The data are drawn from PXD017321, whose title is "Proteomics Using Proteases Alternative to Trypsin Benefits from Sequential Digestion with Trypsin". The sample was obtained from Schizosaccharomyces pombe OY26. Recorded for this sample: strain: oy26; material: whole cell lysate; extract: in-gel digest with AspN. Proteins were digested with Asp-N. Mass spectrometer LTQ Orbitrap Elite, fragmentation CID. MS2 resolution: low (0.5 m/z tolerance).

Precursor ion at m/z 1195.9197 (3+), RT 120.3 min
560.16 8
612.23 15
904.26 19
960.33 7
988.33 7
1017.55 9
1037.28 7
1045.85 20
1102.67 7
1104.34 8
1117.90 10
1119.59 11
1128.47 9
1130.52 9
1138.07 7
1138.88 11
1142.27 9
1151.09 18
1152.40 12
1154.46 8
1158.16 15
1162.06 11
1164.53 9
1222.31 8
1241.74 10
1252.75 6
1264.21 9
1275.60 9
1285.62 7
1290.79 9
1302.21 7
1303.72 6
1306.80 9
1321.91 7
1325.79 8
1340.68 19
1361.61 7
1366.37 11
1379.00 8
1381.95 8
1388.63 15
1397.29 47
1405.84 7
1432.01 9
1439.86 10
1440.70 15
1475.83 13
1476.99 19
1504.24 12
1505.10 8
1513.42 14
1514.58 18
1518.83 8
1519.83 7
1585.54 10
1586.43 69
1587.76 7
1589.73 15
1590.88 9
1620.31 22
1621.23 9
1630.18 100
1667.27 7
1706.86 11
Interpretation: DSKNDPPMGC[+57.0215]ASFTAQ[+0.9840]VIILNHPGQISAGYSPVL
Match confidence: 35%
Alternative assignments: DSKN[+0.9840]DPPMGC[+57.0215]ASFTAQVIILNHPGQISAGYSPVL [20%]; DSKNDPPMGC[+57.0215]ASFTAQVIILN[+0.9840]HPGQISAGYSPVL [15%]; DSKNDPPMGC[+57.0215]ASFTAQVIILNHPGQ[+0.9840]ISAGYSPVL [5%]; something unlisted [25%]
Localization is not certain.
Precursor neutral mass: 3584.737 Da
Peak identities for the first candidate:
ion	m/z
y13	1325.79
y14	1439.86
b5	560.16
b10	1102.67
b17^2+	904.26
b25^2+	1340.68
b26^2+	1397.29
b27^2+	1440.70
b30^2+	1586.43
b31^2+	1630.18
b32^3+	1119.59
b33^3+	1152.40
b19^2+ or y10-NH3	1017.55